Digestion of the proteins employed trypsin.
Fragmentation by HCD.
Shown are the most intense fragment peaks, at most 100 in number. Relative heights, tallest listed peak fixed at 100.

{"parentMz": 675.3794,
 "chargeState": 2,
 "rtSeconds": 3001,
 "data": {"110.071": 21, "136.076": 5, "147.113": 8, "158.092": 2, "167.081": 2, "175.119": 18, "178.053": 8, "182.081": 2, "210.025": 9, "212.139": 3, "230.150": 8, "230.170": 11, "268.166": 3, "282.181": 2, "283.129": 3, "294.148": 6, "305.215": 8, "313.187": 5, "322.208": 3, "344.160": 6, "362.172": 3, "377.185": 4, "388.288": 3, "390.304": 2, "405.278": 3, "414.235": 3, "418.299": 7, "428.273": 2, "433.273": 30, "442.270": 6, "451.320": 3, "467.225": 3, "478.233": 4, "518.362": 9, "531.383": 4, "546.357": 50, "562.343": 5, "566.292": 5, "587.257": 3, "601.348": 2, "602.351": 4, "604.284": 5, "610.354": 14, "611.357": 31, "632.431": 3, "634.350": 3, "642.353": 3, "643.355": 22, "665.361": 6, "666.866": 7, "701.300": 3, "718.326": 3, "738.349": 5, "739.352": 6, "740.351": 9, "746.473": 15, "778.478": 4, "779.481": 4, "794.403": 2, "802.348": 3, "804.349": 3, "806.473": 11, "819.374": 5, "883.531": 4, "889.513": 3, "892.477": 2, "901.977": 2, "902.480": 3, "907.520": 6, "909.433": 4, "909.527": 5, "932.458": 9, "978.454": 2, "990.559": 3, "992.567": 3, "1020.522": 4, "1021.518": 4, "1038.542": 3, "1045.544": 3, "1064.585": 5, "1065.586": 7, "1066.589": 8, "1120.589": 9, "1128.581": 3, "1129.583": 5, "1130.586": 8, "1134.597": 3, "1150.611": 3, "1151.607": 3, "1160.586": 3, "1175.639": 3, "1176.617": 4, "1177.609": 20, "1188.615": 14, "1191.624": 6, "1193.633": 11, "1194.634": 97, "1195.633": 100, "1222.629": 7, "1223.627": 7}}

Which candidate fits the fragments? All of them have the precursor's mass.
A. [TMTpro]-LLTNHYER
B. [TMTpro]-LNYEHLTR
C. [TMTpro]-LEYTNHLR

The answer is [TMTpro]-LLTNHYER, option A.

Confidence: 0.99
Assignments: y1+ 175.119, y3+ 467.225, y4+ 604.284, y5+ 718.326, y6+ 819.374, y7+ 932.458, b1+ 418.299, b2+ 531.383, b3+ 632.431, b4+ 746.473, b5+ 883.531, b5++ 442.270, b7+ 1175.639, y1-NH3+ 158.092, y4-NH3+ 587.257, y5-NH3+ 701.300, y6-NH3+ 802.348, a1+ 390.304, precursor-NH3++ 666.866, immonium H 110.071, immonium Y 136.076, intact tag 305.215